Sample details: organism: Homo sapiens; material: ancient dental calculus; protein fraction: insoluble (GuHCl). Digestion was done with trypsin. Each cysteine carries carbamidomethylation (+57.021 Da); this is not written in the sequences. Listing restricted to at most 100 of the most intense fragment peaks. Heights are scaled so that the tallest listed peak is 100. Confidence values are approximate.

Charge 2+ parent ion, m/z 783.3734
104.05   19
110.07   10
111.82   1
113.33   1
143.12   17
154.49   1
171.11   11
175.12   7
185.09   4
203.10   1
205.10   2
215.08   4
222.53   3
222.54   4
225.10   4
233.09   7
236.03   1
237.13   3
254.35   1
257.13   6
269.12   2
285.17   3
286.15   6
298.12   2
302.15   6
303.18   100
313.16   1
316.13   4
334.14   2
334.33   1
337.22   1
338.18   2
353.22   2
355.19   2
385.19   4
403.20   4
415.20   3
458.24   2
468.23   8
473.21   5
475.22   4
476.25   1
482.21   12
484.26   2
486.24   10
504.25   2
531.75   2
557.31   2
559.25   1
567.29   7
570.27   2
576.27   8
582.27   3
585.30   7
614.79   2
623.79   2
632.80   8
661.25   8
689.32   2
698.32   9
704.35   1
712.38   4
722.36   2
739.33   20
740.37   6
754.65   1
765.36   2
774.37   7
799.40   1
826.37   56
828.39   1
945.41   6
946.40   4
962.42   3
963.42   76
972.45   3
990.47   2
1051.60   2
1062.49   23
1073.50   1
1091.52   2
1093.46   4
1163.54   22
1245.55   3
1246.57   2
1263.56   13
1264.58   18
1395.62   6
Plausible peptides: {"GIMTTVHSYTGDQR": 0.99}
Calculated monoisotopic mass: 1564.7304 Da
Error: +1.2 ppm
Matched intensity: 87%
Order not fixed by the main ion series: G1-I2, G11-D12
Interpreted peaks:
m/z 175.12: y1
m/z 303.18: y2
m/z 475.22: y4
m/z 576.27: y5
m/z 739.33: y6
m/z 826.37: y7
m/z 963.42: y8
m/z 482.21: y8++
m/z 1062.49: y9
m/z 531.75: y9++
m/z 1163.54: y10
m/z 582.27: y10++
m/z 1264.58: y11
m/z 632.80: y11++
m/z 1395.62: y12
m/z 698.32: y12++
m/z 171.11: b2
m/z 302.15: b3
m/z 403.20: b4
m/z 504.25: b5
m/z 740.37: b7
m/z 990.47: b9
m/z 1091.52: b10
m/z 1263.56: b12
m/z 285.17: y2-H2O
m/z 286.15: y2-NH3
m/z 559.25: y5-NH3
m/z 945.41: y8-H2O
m/z 946.40: y8-NH3
m/z 473.21: y8-H2O++
m/z 1246.57: y11-H2O
m/z 623.79: y11-H2O++
m/z 689.32: y12-H2O++
m/z 385.19: b4-H2O
m/z 486.24: b5-H2O
m/z 585.30: b6-H2O
m/z 722.36: b7-H2O
m/z 1073.50: b10-H2O
m/z 1245.55: b12-H2O
m/z 143.12: a2
m/z 476.25: a5
m/z 712.38: a7
m/z 774.37: p-H2O++
m/z 185.09: int. TT-H2O
m/z 203.10: int. TT
m/z 205.10: int. MT-CO
m/z 215.08: int. MT-H2O
m/z 225.10: int. HS
m/z 233.09: int. MT
m/z 237.13: int. VH
m/z 316.13: int. MTT-H2O
m/z 334.14: int. MTT
m/z 338.18: int. TVH
m/z 104.05: M immonium
m/z 110.07: H immonium